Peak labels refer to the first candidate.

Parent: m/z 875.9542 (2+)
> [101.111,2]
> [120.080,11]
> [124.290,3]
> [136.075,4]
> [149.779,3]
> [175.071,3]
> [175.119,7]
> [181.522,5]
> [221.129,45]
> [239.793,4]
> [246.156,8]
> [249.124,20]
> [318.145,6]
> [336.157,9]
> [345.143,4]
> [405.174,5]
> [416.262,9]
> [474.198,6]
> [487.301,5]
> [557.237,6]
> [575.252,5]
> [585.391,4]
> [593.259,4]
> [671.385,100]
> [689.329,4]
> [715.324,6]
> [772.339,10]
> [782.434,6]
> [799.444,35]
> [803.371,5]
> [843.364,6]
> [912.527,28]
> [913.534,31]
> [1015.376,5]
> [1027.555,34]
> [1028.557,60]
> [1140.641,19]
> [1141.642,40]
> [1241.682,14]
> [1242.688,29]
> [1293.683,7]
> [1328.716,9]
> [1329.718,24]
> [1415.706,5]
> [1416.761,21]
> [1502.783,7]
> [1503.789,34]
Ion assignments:
y(7): 671.385
a(2): 221.129
y(8): 799.444
y(10): 1027.555
y(9) 13C: 913.534
y(9): 912.527
b(2): 249.124
y(11): 1140.641
y(12): 1241.682
immonium F: 120.080
b(3): 336.157
y(13): 1328.716
y(4): 416.262
y(2): 246.156
y(15): 1502.783
y(1): 175.119
b(3)-H2O: 318.145
y(5): 487.301
b(4)-H2O: 405.174
b(6)-H2O: 593.259
SS internal: 175.071
Possible identities:
1. TFSSSTLDLQPSAGLAR (0.99)
Modifications: none
Mass error: +2.4 ppm
Bonds covered: 13 of 16
Protein's organism: Toxoplasma gondii
Measured neutral mass: 1749.894 Da

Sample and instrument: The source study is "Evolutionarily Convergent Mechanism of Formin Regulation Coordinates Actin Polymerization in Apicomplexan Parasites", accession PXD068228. The sample was taken from Toxoplasma gondii ME49. The sample: strain: ME49; extract: in-gel tryptic digest. Proteolysis was carried out with trypsin. Measured on Orbitrap Eclipse.